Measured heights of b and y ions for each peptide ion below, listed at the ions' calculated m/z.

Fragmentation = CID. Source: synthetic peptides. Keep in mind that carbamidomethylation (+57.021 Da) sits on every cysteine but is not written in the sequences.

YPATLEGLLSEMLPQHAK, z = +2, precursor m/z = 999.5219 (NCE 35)
<peaks>
[332.160, 1] "b3"
[355.209, 8] "y3"
[433.208, 3] "b4"
[483.267, 4] "y4"
[520.763, 1] "y9^2"
[546.292, 4] "b5"
[577.305, 2] "y10^2"
[580.320, 100] "y5"
[662.358, 3] "y12^2"
[675.335, 15] "b6"
[693.404, 24] "y6"
[732.356, 5] "b7"
[783.421, 6] "y14^2"
[824.445, 28] "y7"
[833.945, 9] "y15^2"
[845.440, 13] "b8"
[869.464, 18] "y16^2"
[890.951, 9] "b16^2"
[917.990, 13] "y17^2"
[926.469, 24] "b17^2"
[953.487, 30] "y8"
[958.524, 31] "b9"
[1040.519, 73] "y9"
[1045.556, 7] "b10"
[1153.603, 51] "y10"
[1174.599, 8] "b11"
[1266.688, 14] "y11"
[1305.640, 21] "b12"
[1323.709, 50] "y12"
[1418.724, 33] "b13"
[1452.752, 22] "y13"
[1515.776, 1] "b14"
[1565.836, 9] "y14"
[1643.835, 3] "b15"
[1666.883, 6] "y15"
[1737.920, 6] "y16"
[1780.894, 5] "b16"
[1851.931, 3] "b17"
</peaks>

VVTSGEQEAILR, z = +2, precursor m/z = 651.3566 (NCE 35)
<peaks>
[199.144, 5] "b2"
[288.203, 18] "y2"
[300.192, 6] "b3"
[365.216, 1] "y6^2"
[387.224, 2] "b4"
[401.287, 13] "y3"
[429.738, 1] "y7^2"
[444.245, 2] "b5"
[458.248, 1] "y8^2"
[472.324, 10] "y4"
[501.764, 2] "y9^2"
[552.288, 100] "y10^2"
[573.288, 4] "b6"
[601.367, 12] "y5"
[701.346, 4] "b7"
[729.425, 11] "y6"
[830.389, 5] "b8"
[858.468, 9] "y7"
[901.426, 9] "b9"
[915.489, 24] "y8"
[1002.521, 22] "y9"
[1014.510, 16] "b10"
[1103.569, 48] "y10"
[1127.594, 7] "b11"
[1202.638, 1] "y11"
</peaks>

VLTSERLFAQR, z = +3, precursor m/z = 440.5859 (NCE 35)
<peaks>
[152.092, 1] "y2^2"
[175.119, 1] "y1"
[187.611, 1] "y3^2"
[213.160, 16] "b2"
[261.145, 1] "y4^2"
[303.178, 1] "y2"
[314.207, 2] "b3"
[317.687, 1] "y5^2"
[343.695, 1] "b6^2"
[374.215, 3] "y3"
[395.738, 1] "y6^2"
[400.237, 2] "b7^2"
[401.239, 1] "b4"
[460.259, 2] "y7^2"
[473.771, 1] "b8^2"
[503.775, 12] "y8^2"
[509.290, 1] "b9^2"
[521.283, 2] "y4"
[530.282, 1] "b5"
[554.299, 100] "y9^2"
[573.319, 1] "b10^2"
[610.841, 12] "y10^2"
[634.367, 1] "y5"
[686.383, 1] "b6"
[790.468, 1] "y6"
[799.467, 1] "b7"
[919.511, 1] "y7"
[946.536, 1] "b8"
[1017.573, 1] "b9"
</peaks>

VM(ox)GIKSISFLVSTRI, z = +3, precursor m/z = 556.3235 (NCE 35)
<peaks>
[195.129, 1] "y3^2"
[238.645, 1] "y4^2"
[247.111, 5] "b2"
[273.159, 1] "b5^2"
[288.179, 9] "y5^2"
[288.203, 9] "y2"
[304.133, 1] "b3"
[344.721, 6] "y6^2"
[373.217, 3] "b7^2"
[389.251, 21] "y3"
[417.217, 8] "b4"
[418.255, 4] "y7^2"
[476.283, 100] "y4"
[490.268, 33] "b9^2"
[545.312, 3] "b5"
[546.810, 69] "b10^2"
[561.830, 1] "y10^2"
[575.351, 88] "y5"
[596.344, 28] "b11^2"
[625.877, 2] "y11^2"
[632.344, 1] "b6"
[639.860, 15] "b12^2"
[682.419, 2] "y12^2"
[688.435, 15] "y6"
[690.384, 2] "b13^2"
[710.930, 25] "y13^2"
[745.428, 4] "b7"
[768.434, 76] "b14^2"
[784.447, 4] "y14^2"
[832.460, 5] "b8"
[835.504, 4] "y7"
[922.536, 2] "y8"
[979.528, 17] "b9"
[1035.620, 1] "y9"
[1092.612, 9] "b10"
[1122.652, 1] "y10"
</peaks>

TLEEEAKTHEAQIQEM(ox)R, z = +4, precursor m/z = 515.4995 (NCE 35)
<peaks>
[175.119, 2] "y1"
[215.139, 10] "b2"
[226.102, 1] "y3^2"
[290.131, 3] "y4^2"
[322.154, 5] "y2"
[344.182, 1] "b3"
[346.673, 7] "y5^2"
[347.173, 7] "b9^3"
[390.188, 1] "b10^3"
[401.203, 1] "b7^2"
[410.703, 2] "y6^2"
[413.867, 3] "b11^3"
[420.200, 1] "y10^3"
[446.221, 2] "y7^2"
[451.197, 37] "y3"
[456.553, 18] "b12^3"
[473.224, 3] "b4"
[486.577, 9] "y12^3"
[494.247, 13] "b13^3"
[510.743, 2] "y8^2"
[520.256, 1] "b9^2"
[529.591, 1] "y13^3"
[536.934, 15] "b14^3"
[572.605, 2] "y14^3"
[579.255, 25] "y4"
[579.272, 25] "y9^2"
[579.948, 9] "b15^3"
[584.778, 3] "b10^2"
[602.267, 3] "b5"
[615.620, 100] "y15^3"
[620.296, 5] "b11^2"
[629.796, 1] "y10^2"
[653.314, 10] "y16^3"
[673.304, 2] "b6"
[684.326, 50] "b12^2"
[692.340, 5] "y5"
[729.362, 1] "y12^2"
[740.868, 25] "b13^2"
[801.399, 1] "b7"
[804.897, 1] "b14^2"
[820.398, 1] "y6"
[858.404, 1] "y14^2"
[891.435, 1] "y7"
[902.447, 1] "b8"
[1020.478, 1] "y8"
</peaks>

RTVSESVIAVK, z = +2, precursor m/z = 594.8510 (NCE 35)
<peaks>
[246.181, 21] "y2"
[258.156, 1] "b2"
[317.218, 20] "y3"
[330.669, 1] "b6^2"
[357.224, 2] "b3"
[373.226, 1] "y7^2"
[380.203, 15] "b7^2"
[416.742, 1] "y8^2"
[430.302, 11] "y4"
[436.745, 43] "b8^2"
[444.257, 1] "b4"
[466.277, 1] "y9^2"
[472.264, 16] "b9^2"
[516.800, 1] "y10^2"
[521.798, 2] "b10^2"
[529.371, 2] "y5"
[573.299, 19] "b5"
[616.403, 9] "y6"
[660.331, 6] "b6"
[759.400, 69] "b7"
[832.477, 1] "y8"
[872.484, 57] "b8"
[931.546, 2] "y9"
[943.521, 100] "b9"
[1032.594, 9] "y10"
[1042.589, 73] "b10"
</peaks>

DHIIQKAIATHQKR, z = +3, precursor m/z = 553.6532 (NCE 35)
<peaks>
[175.119, 6] "y1"
[216.140, 1] "y3^2"
[240.134, 2] "b4^2"
[253.093, 33] "b2"
[284.669, 3] "y4^2"
[303.214, 4] "y2"
[304.164, 1] "b5^2"
[335.193, 5] "y5^2"
[366.177, 22] "b3"
[368.211, 2] "b6^2"
[370.712, 4] "y6^2"
[403.730, 5] "b7^2"
[427.254, 4] "y7^2"
[431.272, 9] "y3"
[460.272, 3] "b8^2"
[462.772, 8] "y8^2"
[479.261, 8] "b4"
[495.790, 4] "b9^2"
[526.820, 17] "y9^2"
[546.314, 1] "b10^2"
[568.331, 10] "y4"
[590.849, 10] "y10^2"
[607.320, 7] "b5"
[614.844, 2] "b11^2"
[647.391, 87] "y11^2"
[669.379, 15] "y5"
[678.873, 6] "b12^2"
[703.933, 100] "y12^2"
[735.415, 3] "b6"
[740.416, 15] "y6"
[742.920, 11] "b13^2"
[772.463, 1] "y13^2"
[806.452, 3] "b7"
[853.500, 6] "y7"
[919.536, 2] "b8"
[924.537, 4] "y8"
[990.573, 1] "b9"
[1052.632, 1] "y9"
[1091.621, 1] "b10"
[1180.691, 1] "y10"
[1228.680, 1] "b11"
</peaks>

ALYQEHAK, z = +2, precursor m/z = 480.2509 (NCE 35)
<peaks>
[147.113, 2] "y1"
[185.128, 12] "b2"
[218.150, 5] "y2"
[306.659, 1] "y5^2"
[348.192, 5] "b3"
[355.209, 7] "y3"
[371.680, 1] "b6^2"
[388.190, 100] "y6^2"
[407.198, 1] "b7^2"
[444.732, 26] "y7^2"
[484.251, 3] "y4"
[605.293, 3] "b5"
[612.310, 32] "y5"
[742.352, 9] "b6"
[775.373, 92] "y6"
[813.389, 10] "b7"
[888.457, 1] "y7"
</peaks>

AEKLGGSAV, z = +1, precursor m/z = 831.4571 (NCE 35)
<peaks>
[276.155, 1] "y3"
[329.182, 7] "b3"
[333.177, 1] "y4"
[390.198, 2] "y5"
[442.266, 56] "b4"
[499.287, 22] "b5"
[503.282, 28] "y6"
[556.309, 27] "b6"
[631.377, 70] "y7"
[643.341, 56] "b7"
[714.378, 100] "b8"
[760.420, 4] "y8"
</peaks>

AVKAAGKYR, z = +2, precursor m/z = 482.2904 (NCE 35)
<peaks>
[171.113, 2] "b2"
[175.119, 8] "y1"
[221.145, 1] "b5^2"
[249.655, 1] "b6^2"
[262.153, 3] "y4^2"
[299.208, 3] "b3"
[313.703, 1] "b7^2"
[333.190, 2] "y6^2"
[338.182, 6] "y2"
[370.245, 18] "b4"
[395.235, 3] "b8^2"
[397.238, 100] "y7^2"
[441.282, 12] "b5"
[446.772, 20] "y8^2"
[466.277, 10] "y3"
[498.303, 2] "b6"
[523.299, 21] "y4"
[594.336, 38] "y5"
[626.398, 3] "b7"
[665.373, 60] "y6"
[789.462, 3] "b8"
[793.468, 11] "y7"
[892.536, 1] "y8"
</peaks>

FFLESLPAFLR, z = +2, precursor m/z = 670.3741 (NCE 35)
<peaks>
[288.203, 2] "y2"
[295.144, 18] "b2"
[302.184, 1] "y5^2"
[408.228, 8] "b3"
[435.271, 2] "y3"
[506.309, 2] "y4"
[523.306, 9] "y9^2"
[537.271, 14] "b4"
[596.840, 1] "y10^2"
[603.361, 100] "y5"
[624.303, 7] "b5"
[716.445, 19] "y6"
[737.387, 31] "b6"
[803.477, 44] "y7"
[834.440, 1] "b7"
[905.477, 1] "b8"
[932.520, 32] "y8"
[1045.604, 35] "y9"
[1052.545, 1] "b9"
[1165.629, 1] "b10"
[1192.672, 1] "y10"
</peaks>

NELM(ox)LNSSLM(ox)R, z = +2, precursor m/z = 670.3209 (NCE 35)
<peaks>
[244.093, 20] "b2"
[305.155, 1] "y5^2"
[322.154, 17] "y2"
[357.177, 37] "b3"
[362.176, 1] "y6^2"
[435.238, 16] "y3"
[492.236, 7] "y8^2"
[504.212, 46] "b4"
[522.270, 41] "y4"
[548.778, 100] "y9^2"
[609.302, 69] "y5"
[613.299, 4] "y10^2"
[617.296, 33] "b5"
[723.345, 89] "y6"
[731.339, 20] "b6"
[818.371, 16] "b7"
[836.429, 92] "y7"
[905.403, 3] "b8"
[983.465, 86] "y8"
[1018.487, 4] "b9"
[1096.549, 46] "y9"
[1165.523, 8] "b10"
[1225.592, 1] "y10"
</peaks>

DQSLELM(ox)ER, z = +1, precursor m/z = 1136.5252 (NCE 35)
<peaks>
[444.209, 1] "b4"
[451.197, 1] "y3"
[564.281, 7] "y4"
[573.251, 1] "b5"
[686.336, 3] "b6"
[693.324, 1] "y5"
[806.408, 1] "y6"
[833.371, 1] "b7"
[893.440, 3] "y7"
[962.414, 2] "b8"
[1021.498, 100] "y8"
</peaks>